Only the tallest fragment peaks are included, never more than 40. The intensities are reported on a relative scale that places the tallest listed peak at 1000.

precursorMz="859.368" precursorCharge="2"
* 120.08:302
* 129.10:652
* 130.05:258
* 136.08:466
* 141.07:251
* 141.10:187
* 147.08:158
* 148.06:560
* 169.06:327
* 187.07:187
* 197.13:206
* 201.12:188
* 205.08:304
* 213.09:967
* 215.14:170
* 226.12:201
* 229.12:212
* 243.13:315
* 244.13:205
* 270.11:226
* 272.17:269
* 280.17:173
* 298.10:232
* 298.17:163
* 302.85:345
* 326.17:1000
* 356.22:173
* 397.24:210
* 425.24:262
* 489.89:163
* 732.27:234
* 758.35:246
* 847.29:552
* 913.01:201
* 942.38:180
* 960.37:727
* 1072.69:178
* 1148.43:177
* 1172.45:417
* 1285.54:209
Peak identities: internal-DIP 326.17; b8 960.37; y1 148.06; b7 847.29; b10 1172.45; y2 205.08; internal-PDLV 425.24; y1-H2O 130.05; y7 758.35; b6 732.27; b11 1285.54; b2 244.13; b2-H2O 226.12; y2-H2O 187.07; b8-H2O 942.38
Peptide matches:
#1 KDEDEDDIPDLVEGE	99%
Modified residues: none
Theoretical neutral mass: 1716.7214 Da
Bonds covered: 8 of 14
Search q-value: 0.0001
Termini: one end was not made by the enzyme
Order not shown by the fragments: K1-D2, E3-D6, P9-D10, V12-E13

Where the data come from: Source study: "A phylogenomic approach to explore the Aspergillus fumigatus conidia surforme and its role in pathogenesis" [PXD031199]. Sample details: material: conidial surface peptides (trypsin shaving); medium: potato dextrose agar. Digested with trypsin. What were the spectra measured on? Q Exactive HF.